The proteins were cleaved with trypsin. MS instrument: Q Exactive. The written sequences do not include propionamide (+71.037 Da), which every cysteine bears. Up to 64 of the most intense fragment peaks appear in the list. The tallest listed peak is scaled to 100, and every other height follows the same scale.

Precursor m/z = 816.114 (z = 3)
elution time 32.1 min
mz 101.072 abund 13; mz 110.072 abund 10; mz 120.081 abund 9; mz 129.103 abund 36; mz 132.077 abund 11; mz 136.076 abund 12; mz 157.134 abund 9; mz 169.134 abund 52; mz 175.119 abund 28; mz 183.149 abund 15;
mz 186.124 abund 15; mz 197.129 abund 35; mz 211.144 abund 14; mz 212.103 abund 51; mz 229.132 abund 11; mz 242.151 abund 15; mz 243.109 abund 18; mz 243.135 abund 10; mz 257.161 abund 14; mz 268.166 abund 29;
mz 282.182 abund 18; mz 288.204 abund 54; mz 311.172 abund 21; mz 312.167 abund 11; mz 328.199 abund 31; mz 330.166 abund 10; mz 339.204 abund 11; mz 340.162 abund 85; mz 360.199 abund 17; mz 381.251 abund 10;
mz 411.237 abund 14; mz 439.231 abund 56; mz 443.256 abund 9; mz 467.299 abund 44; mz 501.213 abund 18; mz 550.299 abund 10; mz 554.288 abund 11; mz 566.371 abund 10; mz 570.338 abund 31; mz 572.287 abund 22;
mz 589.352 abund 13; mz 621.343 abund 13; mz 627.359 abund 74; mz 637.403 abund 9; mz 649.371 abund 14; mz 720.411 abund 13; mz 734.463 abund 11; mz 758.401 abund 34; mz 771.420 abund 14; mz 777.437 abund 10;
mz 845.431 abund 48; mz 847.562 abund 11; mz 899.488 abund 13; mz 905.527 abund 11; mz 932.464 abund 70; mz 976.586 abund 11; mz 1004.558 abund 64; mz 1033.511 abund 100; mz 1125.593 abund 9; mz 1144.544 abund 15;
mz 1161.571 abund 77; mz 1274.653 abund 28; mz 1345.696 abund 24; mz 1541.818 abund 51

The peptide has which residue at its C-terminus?
R, arginine.

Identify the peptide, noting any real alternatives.
VPNQPLAGKPVAIQTSSMGPIGGAR
Assignment confidence: very strong

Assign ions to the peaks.
  1033.51 y11
  340.16 internal PNQ
  1161.57 y12
  627.36 y7
  932.46 y10
  1004.56 y21^2
  439.23 b4
  169.13 a2
  1541.82 y16
  212.10 internal PN
  845.43 y9
  467.30 internal PLAGK
  197.13 b2
  758.40 y8
  570.34 y6
  268.17 internal PVA
  175.12 y1
  1274.65 y13
  1345.70 y14
  572.29 y12-H2O^2
  311.17 b3
  282.18 internal PLA
  243.11 internal NQ
  360.20 y4
  242.15 internal IQ
  1144.54 y12-NH3
  183.15 internal PL-CO
  186.12 internal GK
  211.14 internal PL
  771.42 y16^2
  257.16 internal AGK
  649.37 b6
  411.24 a4
  899.49 y19^2
  720.41 b7
  101.07 immonium Q
  339.20 internal QPL
  229.13 y2-NH3
  905.53 b9
  381.25 internal PVAI
  550.30 internal PNQPL

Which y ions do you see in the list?
y1, y4, y6, y7, y8, y9, y10, y11, y12, y13, y14, y16, y19 and y21.

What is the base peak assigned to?
Peak at m/z 1033.511, assigned y11: the last 11 residues (TSSMGPIGGAR), charge 1+.

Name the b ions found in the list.
b2, b3, b4, b6, b7 and b9.